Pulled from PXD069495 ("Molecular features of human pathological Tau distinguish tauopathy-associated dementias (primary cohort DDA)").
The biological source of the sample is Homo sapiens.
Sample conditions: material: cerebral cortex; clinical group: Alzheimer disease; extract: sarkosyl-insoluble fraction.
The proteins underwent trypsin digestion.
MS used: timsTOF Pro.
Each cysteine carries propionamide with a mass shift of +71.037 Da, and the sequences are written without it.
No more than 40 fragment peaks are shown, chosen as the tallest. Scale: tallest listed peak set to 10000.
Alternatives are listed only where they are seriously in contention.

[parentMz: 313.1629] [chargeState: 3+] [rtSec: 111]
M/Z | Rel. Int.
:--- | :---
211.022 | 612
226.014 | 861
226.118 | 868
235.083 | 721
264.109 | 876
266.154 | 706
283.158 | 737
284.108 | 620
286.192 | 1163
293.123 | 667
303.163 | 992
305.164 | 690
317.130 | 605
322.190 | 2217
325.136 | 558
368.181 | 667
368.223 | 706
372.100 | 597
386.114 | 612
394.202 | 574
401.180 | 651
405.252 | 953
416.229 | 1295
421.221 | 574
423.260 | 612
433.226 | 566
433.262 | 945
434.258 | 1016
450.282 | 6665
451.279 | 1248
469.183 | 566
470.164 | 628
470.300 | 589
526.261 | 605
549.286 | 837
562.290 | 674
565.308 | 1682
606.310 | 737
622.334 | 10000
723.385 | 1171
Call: VDTGDKFR
Est. probability: 99%
Calculated mass: 936.4665 Da; Precursor mass error: +0.4 ppm; Intensity explained: 50%; Bond coverage: 5 of 7; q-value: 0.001; From protein: Spectrin beta chain, non-erythrocytic 1 (SPTBN1, Q01082); Protein's organism: Homo sapiens; Neutral mass: 936.467 Da
Fragment assignments: y2 = 322.19, y3 = 450.28, y4 = 565.31, y4^2 = 283.16, y5 = 622.33, y6 = 723.39, y2-NH3 = 305.16, y3-NH3 = 433.26